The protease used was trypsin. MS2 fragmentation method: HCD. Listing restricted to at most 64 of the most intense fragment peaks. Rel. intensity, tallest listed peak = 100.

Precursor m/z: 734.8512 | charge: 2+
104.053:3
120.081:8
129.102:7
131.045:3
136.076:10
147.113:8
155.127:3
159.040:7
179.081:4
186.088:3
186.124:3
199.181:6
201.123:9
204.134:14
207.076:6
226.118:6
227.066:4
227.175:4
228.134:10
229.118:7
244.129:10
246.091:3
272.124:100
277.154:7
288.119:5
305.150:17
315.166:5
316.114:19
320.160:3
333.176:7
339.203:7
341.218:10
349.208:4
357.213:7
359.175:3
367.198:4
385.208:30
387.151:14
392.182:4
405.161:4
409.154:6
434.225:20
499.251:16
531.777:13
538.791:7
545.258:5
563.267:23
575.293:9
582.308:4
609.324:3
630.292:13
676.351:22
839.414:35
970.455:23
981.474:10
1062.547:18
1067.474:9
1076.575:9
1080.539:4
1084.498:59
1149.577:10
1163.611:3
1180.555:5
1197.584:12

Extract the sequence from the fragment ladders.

For the precursor at m/z 734.8512 in charge state 2+, the neutral mass is 1467.688 Da.

y ladder (C-terminus first), start = water + proton (19.018):
y1 147.113: +128.095 = K
y2 204.134: +57.021 = G
y3 333.176: +129.042 = E
y4 434.225: +101.049 = T
y5 563.267: +129.042 = E
y6 676.351: +113.084 = L/I
y7 839.414: +163.063 = Y
y8 970.455: +131.041 = M
y9 1084.498: +114.043 = N
y10 1197.584: +113.086 = L/I
From the last y ion to the whole peptide (MH+): 271.11 = a mass that would fit D + R

b series from the N-terminal end, starting value H+ (1.007):
b1 159.040: +158.033 = D with the terminal +43.01
b2 272.124: +113.084 = L/I
b3 385.208: +113.084 = L/I
b4 499.251: +114.043 = N
b5 630.292: +131.041 = M

Assigned peptide (+43.01)-DLLNMYIETEGK, theoretical mass 1467.692 Da. The mass differences alone cannot distinguish L from I.

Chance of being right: 99%
Fragment assignments: 104.053 Imm-M, 129.102 y1-H2O, 131.045 a1, 136.076 Imm-Y, 147.113 y1, 159.040 b1, 186.124 y2-H2O, 199.181 int(LL-CO), 204.134 y2, 227.175 int(LL), 228.134 int(LN), 244.129 a2, 246.091 int(NM), 272.124 b2, 277.154 int(YI), 288.119 int(TEG), 315.166 y3-H2O, 333.176 y3, 341.218 int(LLN), 357.213 a3, 359.175 int(LNM), 367.198 b3-H2O, 385.208 b3, 409.154 int(NMY), 434.225 y4, 499.251 b4, 545.258 y5-H2O, 563.267 y5, 630.292 b5, 676.351 y6, 839.414 y7, 970.455 y8, 1067.474 y9-NH3, 1084.498 y9, 1180.555 y10-NH3, 1197.584 y10